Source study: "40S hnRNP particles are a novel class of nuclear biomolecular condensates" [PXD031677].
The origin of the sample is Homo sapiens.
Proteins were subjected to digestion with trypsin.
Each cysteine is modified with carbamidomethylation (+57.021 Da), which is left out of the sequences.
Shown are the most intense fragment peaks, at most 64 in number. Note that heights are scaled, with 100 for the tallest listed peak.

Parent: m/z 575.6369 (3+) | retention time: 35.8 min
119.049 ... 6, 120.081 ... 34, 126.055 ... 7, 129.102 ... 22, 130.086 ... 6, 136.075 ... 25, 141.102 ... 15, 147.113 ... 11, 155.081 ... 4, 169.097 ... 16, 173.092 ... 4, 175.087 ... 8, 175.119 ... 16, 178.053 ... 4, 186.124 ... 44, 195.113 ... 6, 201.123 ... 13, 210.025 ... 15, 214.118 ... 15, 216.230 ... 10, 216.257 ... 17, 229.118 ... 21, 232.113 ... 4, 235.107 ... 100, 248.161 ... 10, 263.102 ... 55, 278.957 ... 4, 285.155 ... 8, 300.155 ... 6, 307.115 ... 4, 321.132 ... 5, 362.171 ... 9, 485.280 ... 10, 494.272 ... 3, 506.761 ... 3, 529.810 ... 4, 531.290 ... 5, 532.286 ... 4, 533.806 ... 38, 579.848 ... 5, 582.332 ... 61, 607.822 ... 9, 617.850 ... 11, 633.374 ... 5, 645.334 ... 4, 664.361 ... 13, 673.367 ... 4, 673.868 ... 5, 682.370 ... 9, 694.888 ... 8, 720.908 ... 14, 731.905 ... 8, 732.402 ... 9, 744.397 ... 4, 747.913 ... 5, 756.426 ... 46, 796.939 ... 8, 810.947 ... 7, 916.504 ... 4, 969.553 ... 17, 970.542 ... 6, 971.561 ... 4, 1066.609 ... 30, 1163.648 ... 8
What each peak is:
147.113,y1
248.161,y2
531.290,y4
645.334,y5
744.397,y6
969.553,y8
485.280,y8^2
1066.609,y9
533.806,y9^2
1163.648,y10
582.332,y10^2
617.850,y11^2
682.370,y12^2
731.905,y13^2
263.102,b2
362.171,b3
129.102,y1-18
130.086,y1-17
673.367,y12-18^2
235.107,a2
141.102,int. AP-28
169.097,int. AP
186.124,int. VN-28
195.113,int. PP
201.123,int. VE-28
214.118,int. VN
229.118,int. VE
300.155,int. VEA
633.374,int. PPPKVN
120.081,imm. F
673.868,y12-18^2 M+1
732.402,y13^2 M+1
Assignment: DFVEAPPPKVNPWTK
Estimated confidence: 0.99
Modifications: none
Elemental formula: C82H121N19O22
Precursor mass error: -2.6 ppm
Share of listed intensity explained: 68%
Source protein: La-related protein 1 (LARP1, Q6PKG0)
Taxon: Homo sapiens
Neutral mass: 1723.889 Da